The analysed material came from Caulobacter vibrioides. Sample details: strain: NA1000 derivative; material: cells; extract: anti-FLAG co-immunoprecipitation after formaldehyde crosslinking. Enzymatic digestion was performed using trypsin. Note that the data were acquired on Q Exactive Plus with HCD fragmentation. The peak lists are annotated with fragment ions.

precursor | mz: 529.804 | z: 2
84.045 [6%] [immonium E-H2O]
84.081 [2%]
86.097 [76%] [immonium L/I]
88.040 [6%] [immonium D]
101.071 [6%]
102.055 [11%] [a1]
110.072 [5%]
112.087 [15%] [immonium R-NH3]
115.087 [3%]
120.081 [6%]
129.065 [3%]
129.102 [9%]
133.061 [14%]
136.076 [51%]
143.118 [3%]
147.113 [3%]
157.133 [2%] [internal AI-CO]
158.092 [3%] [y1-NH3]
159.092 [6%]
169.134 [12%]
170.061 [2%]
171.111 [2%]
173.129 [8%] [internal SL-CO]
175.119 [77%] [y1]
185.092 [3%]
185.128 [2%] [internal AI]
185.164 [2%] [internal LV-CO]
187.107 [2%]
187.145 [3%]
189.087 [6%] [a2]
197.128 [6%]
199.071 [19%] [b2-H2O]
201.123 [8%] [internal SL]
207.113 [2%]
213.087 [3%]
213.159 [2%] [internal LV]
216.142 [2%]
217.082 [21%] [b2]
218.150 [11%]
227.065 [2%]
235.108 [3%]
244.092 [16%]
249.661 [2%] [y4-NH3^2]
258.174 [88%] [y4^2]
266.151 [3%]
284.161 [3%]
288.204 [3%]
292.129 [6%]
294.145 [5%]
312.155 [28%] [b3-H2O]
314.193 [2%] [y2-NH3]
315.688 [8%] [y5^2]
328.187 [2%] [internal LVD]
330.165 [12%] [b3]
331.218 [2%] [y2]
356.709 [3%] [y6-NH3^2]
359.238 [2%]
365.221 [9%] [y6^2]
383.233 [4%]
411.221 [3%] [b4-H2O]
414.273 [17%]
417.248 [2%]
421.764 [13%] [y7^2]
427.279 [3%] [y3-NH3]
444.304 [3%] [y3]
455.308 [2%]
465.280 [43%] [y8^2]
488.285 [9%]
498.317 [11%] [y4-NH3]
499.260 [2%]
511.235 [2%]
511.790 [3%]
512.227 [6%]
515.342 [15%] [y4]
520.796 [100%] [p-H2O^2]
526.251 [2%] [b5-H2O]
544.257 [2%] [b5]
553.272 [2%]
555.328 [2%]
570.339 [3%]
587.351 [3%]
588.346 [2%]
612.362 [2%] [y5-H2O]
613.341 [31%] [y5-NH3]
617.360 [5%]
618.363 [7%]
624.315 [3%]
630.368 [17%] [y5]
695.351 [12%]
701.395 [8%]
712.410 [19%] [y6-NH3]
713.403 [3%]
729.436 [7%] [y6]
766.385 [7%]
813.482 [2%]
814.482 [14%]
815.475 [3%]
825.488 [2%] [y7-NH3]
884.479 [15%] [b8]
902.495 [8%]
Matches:
  ESLVDAIRR	confident
Mods: none; Elemental formula: C44H79N15O15; Calculated monoisotopic mass: 1057.5880 Da; Explained intensity: 68%; Cleavages seen: 8 of 8; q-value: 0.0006; From protein: Adenosylhomocysteinase (ahcY, Q9ABH0); Protein's organism: Caulobacter vibrioides; Measured neutral mass: 1057.593 Da; Residues whose order the peaks leave open: none
Further peaks fit a co-eluting peptide: AGDLNVALER (2+, m/z 529.28): b2 129.065, b3 244.092, y3 417.248, y4 488.285, y5 587.351, y6 701.395, y7 814.482